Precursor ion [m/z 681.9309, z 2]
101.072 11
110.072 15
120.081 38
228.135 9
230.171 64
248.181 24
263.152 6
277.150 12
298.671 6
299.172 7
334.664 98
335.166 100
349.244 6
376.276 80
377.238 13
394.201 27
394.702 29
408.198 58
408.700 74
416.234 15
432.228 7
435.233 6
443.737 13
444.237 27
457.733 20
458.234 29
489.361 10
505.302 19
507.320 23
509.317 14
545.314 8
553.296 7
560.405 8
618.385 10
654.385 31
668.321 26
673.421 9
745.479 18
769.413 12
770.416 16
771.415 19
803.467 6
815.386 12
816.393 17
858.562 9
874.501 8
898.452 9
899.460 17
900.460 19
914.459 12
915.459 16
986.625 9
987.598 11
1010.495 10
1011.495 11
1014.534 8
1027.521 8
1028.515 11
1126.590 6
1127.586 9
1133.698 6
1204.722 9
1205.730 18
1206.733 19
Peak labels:
- Q immonium, 101.072
- F immonium, 120.081
- intact tag, 230.171
- a1, 349.244
- y1, 376.276
- b1, 377.238
- y2, 489.361
- b2, 505.302
- y3, 560.405
- b3, 618.385
- p-NH3(2+), 673.421
- y5, 745.479
- b5, 803.467
- y6, 858.562
- b6, 874.501
- y7, 986.625
- b7, 987.598
Sequence: (tmt)-FQIGQAIK(tmt)
Probability correct: 99%
Theoretical neutral mass: 1361.8437 Da | Cleavages seen: 6 of 7 | Protein: Protein RRP5 homolog (Pdcd11, D3ZNI3) | Neutral mass: 1361.847 Da

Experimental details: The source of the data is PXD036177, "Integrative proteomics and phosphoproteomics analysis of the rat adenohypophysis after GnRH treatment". Source organism: Rattus norvegicus. Sample details: material: adenohypophysis; multiplexed conditions: negative control and GnRH (gonadorelin) treated. The proteins had been digested by trypsin. Mass spectrometer: Q Exactive HF. Fragmentation method: HCD.